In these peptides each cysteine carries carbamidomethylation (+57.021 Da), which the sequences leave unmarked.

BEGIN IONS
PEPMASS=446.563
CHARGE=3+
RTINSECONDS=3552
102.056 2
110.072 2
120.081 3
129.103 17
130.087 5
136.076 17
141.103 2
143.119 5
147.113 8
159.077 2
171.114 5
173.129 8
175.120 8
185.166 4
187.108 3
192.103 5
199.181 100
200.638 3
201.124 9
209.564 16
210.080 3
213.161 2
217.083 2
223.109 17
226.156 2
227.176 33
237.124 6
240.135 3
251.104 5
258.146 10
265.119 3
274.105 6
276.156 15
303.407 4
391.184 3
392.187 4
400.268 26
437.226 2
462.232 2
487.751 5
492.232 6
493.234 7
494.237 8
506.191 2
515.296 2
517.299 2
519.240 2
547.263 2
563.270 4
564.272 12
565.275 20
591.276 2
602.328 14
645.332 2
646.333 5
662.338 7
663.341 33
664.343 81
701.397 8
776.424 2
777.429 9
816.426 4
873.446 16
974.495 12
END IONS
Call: ISYTGDVSDPKR
Certainty: almost certain
Modifications: none
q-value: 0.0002
Measured neutral mass: 1336.667 Da
Stretches of unproven order: I1-S2, P10-K11
Peak labels:
immonium Y	136.076
a2	173.129
y1	175.120
y3^2	200.638
b2	201.124
internal TGD	274.105
y3	400.268
y8^2	437.226
y9^2	487.751
y4	515.296
y5	602.328
y6	701.397
y7	816.426
y8	873.446
y9	974.495

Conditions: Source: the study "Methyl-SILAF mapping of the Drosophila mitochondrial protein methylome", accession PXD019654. The sample is from Drosophila melanogaster. The proteins had been digested by trypsin. For these spectra the fragmentation method was HCD.